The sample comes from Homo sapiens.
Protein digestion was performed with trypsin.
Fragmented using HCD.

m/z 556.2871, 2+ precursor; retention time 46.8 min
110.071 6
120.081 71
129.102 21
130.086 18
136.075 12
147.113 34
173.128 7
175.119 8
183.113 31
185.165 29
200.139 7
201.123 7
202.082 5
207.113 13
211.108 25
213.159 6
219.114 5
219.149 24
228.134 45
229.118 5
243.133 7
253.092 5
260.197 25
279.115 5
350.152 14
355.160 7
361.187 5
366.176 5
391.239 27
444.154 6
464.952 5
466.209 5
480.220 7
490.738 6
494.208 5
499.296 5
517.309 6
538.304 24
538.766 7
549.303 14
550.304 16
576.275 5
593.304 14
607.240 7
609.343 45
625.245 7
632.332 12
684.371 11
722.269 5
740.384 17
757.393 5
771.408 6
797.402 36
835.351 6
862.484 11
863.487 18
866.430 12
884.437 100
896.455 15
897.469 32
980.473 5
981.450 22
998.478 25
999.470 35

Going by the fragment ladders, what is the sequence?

The precursor at m/z 556.2871 with charge 2+ has a neutral mass of 1110.560 Da.

Stepping through the y ions from the C-terminus, beginning from water plus a proton (19.018):
y1 147.113: +128.095 = K
y2 260.197: +113.084 = L/I
y3 391.239: +131.042 = M
y4 538.304: +147.065 = F
y5 609.343: +71.039 = A
y6 740.384: +131.041 = M
y7 797.402: +57.018 = G
y8 884.437: +87.035 = S
y9 998.478: +114.041 = N
Last y ion to MH+: 113.09 = L/I

The matching peptide is LNSGMAFMIK; 1110.557 Da is its calculated mass. These steps cannot tell L from I.

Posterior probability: 0.99
Assigned peaks:
120.081 → imm F
129.102 → y1-H2O
130.086 → y1-NH3
147.113 → y1
200.139 → a2
202.082 → internal NS
211.108 → b2-NH3
219.114 → internal AF
228.134 → b2
260.197 → y2
279.115 → internal FM
350.152 → internal MAF
355.160 → b4-NH3
391.239 → y3
490.738 → y9-H2O++
538.304 → y4
609.343 → y5
740.384 → y6
797.402 → y7
835.351 → b8-NH3
866.430 → y8-H2O
884.437 → y8
980.473 → y9-H2O
981.450 → y9-NH3
998.478 → y9